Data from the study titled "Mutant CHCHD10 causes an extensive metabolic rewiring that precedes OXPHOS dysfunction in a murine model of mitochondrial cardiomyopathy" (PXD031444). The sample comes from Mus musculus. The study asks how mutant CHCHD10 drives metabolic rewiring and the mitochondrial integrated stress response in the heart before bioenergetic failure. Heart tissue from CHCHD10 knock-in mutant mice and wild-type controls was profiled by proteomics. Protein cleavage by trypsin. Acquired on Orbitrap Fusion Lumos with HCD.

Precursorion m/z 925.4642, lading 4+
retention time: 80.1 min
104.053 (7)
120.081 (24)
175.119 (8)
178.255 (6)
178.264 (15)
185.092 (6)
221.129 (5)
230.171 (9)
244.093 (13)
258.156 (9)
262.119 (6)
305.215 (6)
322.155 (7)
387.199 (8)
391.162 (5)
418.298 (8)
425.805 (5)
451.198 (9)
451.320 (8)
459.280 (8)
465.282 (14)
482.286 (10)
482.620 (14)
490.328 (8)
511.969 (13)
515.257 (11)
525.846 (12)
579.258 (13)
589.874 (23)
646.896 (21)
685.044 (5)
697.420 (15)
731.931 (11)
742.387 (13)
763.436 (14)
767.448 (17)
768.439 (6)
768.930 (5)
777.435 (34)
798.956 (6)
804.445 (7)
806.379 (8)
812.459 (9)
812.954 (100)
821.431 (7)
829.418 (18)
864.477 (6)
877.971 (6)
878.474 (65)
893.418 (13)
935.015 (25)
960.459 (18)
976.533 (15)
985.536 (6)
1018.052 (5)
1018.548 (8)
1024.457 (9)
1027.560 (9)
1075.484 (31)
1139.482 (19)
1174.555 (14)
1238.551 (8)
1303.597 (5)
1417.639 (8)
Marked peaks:
- 104.053: immonium M
- 120.081: immonium F
- 175.119: y1
- 244.093: int NE
- 258.156: y2-CH4SO
- 262.119: int FN
- 305.215: intact tag
- 322.155: y2
- 387.199: y3-CH4SO
- 391.162: int FNE
- 418.298: b1
- 425.805: b2²⁺
- 451.198: y3
- 490.328: b3²⁺
- 515.257: y4-CH4SO
- 525.846: b4²⁺
- 579.258: y4
- 589.874: b5²⁺
- 646.896: b6²⁺
- 697.420: b7²⁺
- 742.387: y6-CH4SO
- 777.435: b8²⁺
- 804.445: b9-NH3²⁺
- 806.379: y6
- 812.954: b9²⁺
- 829.418: y7-CH4SO
- 878.474: b10²⁺
- 893.418: y7
- 935.015: b11²⁺
- 960.459: y8-CH4SO
- 976.533: b12-H2O²⁺
- 985.536: b12²⁺
- 1024.457: y8
- 1027.560: b13-NH3²⁺
- 1075.484: y9-CH4SO
- 1139.482: y9
- 1174.555: y10-CH4SO
- 1238.551: y10
- 1303.597: y11-CH4SO
- 1417.639: y12-CH4SO
Candidates, best first:
- [TMTpro]-LK[TMTpro]EAQNTC[Carbamidomethyl]AMLTTFNEVDMSNIQEM[Oxidation]R [firm]
PTMs: a TMTpro tag on the N-terminus, a TMTpro tag on K2, carbamidomethylation on C8 and oxidation on M25
Taxon: Mus musculus